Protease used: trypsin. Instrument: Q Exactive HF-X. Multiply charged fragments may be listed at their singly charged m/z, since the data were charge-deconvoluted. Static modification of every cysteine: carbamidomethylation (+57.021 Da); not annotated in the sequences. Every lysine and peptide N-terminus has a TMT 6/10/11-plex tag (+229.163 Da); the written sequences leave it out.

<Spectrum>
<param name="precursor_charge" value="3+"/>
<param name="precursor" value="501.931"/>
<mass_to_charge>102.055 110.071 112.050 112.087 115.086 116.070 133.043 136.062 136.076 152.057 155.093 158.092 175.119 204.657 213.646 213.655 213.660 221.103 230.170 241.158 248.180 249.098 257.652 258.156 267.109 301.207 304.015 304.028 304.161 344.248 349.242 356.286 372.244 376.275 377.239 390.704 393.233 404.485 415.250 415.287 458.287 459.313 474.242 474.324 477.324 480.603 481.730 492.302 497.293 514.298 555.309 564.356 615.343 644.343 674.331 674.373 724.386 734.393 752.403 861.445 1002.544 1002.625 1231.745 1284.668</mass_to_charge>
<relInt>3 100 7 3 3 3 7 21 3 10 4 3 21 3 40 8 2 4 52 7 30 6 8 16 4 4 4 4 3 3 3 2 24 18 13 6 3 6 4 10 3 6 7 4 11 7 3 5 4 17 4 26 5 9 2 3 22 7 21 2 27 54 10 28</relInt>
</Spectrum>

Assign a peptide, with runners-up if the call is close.
FHEHCSTK
Chance of being right: 99%

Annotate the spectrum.
- 110.071: imm H
- 230.170: whole tag
- 564.356: y3
- 724.386: y4
- 376.275: y1
- 514.298: b2
- 377.239: b1
- 477.324: y2
- 257.652: b2^2
- 133.043: imm C(cam)
- 459.313: y2-18
- 390.704: b4^2
- 615.343: a3
- 102.055: imm E
- 349.242: a1
- 861.445: y5